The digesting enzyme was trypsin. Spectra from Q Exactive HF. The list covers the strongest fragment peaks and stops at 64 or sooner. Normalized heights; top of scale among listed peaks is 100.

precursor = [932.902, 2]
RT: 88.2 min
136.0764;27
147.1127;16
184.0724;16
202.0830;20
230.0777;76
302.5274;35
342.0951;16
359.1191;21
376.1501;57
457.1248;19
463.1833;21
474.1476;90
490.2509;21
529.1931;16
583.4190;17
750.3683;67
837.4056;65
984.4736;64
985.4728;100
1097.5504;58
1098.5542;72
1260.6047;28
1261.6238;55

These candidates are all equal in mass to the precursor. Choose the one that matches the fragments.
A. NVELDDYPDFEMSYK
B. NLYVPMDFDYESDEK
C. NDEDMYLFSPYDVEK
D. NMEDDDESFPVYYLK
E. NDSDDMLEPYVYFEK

NDEDMYLFSPYDVEK, labeled C. b and y ions that find a matching peak: 1 for A, 1 for B, 10 for C, 2 for D and 2 for E.

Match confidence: confident, 99%
Fragment matches: 136.0764 -> imm(Y); 147.1127 -> y1; 202.0830 -> a2; 230.0777 -> b2; 342.0951 -> b3-NH3; 359.1191 -> b3; 376.1501 -> internal-PYD; 457.1248 -> b4-NH3; 463.1833 -> internal-SPYD; 474.1476 -> b4; 490.2509 -> y4; 750.3683 -> y6; 837.4056 -> y7; 984.4736 -> y8; 1097.5504 -> y9; 1098.5542 -> y9 isotope; 1260.6047 -> y10